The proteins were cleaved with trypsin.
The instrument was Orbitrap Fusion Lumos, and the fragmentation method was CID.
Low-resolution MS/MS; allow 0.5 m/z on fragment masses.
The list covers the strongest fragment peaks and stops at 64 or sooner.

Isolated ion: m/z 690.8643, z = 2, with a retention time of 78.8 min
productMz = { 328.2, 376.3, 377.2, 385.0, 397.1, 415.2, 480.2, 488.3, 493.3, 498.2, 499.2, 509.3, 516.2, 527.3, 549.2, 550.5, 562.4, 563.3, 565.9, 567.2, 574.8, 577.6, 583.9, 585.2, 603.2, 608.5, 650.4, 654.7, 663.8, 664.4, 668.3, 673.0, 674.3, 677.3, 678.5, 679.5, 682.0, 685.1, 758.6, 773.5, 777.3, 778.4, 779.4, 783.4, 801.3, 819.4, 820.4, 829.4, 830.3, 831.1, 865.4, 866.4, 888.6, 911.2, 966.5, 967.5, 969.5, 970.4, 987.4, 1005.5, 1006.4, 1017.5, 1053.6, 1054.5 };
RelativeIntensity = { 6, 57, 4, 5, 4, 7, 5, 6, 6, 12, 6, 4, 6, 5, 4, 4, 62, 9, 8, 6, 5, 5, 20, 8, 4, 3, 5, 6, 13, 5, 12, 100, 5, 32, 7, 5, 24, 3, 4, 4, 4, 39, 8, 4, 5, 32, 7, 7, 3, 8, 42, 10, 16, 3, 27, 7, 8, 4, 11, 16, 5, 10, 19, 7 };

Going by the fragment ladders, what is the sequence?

The precursor ion at m/z 690.8643 carries charge 2+, so its neutral mass is 1379.714 Da.

y series, reading in from the C-terminus, initial value water plus a proton (19.018):
y1 376.3: +357.3 = K(+229.16)
y2 562.4: +186.1 = W
y3 677.3: +114.9 = D
y4 778.4: +101.1 = T
y5 865.4: +87.0 = S
y6 966.5: +101.1 = T
y7 1053.6: +87.1 = S
Going from the last y ion to the whole peptide (MH+): 327.1 = a gap of unknown composition

Starting from a proton (1.007), the b series reads from the N-terminus:
b? 328.2: +327.2 = a gap of unknown composition
b? 415.2: +87.0 = S
b? 516.2: +101.0 = T
b? 603.2: +87.0 = S
b? 819.4: +216.2 = a gap that fits D + T, or E + S (order open)
b? 1005.5: +186.1 = W
Spacing between the final b ion and MH+ minus water: 357.2 = K(+229.16)

These singly charged ions give only part of the sequence: <gap 327.2>STSTDWK[+229.1629].

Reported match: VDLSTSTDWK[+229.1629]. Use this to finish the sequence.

The gap of 327.2 is VDL, calculated 327.179.
Calculated mass 1379.714 Da; observed 1379.714 Da.

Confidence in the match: very high, 99%
Annotation: 562.4 -> y2+ | 376.3 -> y1+ | 865.4 -> y5+ | 778.4 -> y4+ | 677.3 -> y3+ | 819.4 -> b8+ | 966.5 -> y6+ | 682.0 -> precursor-H2O++ | 583.9 -> y8++ | 1053.6 -> y7+ | 1005.5 -> b9+ | 498.2 -> b5-H2O+ | 987.4 -> b9-H2O+ | 866.4 -> y5+ isotope | 563.3 -> y2+ isotope | 585.2 -> b6-H2O+ | 779.4 -> y4+ isotope | 1054.5 -> y7+ isotope | 967.5 -> y6+ isotope | 820.4 -> b8+ isotope | 415.2 -> b4+ | 678.5 -> y3+ isotope | 516.2 -> b5+ | 488.3 -> a5+ | 328.2 -> b3+ | 801.3 -> b8-H2O+ | 1006.4 -> b9+ isotope | 397.1 -> b4-H2O+ | 377.2 -> y1+ isotope | 603.2 -> b6+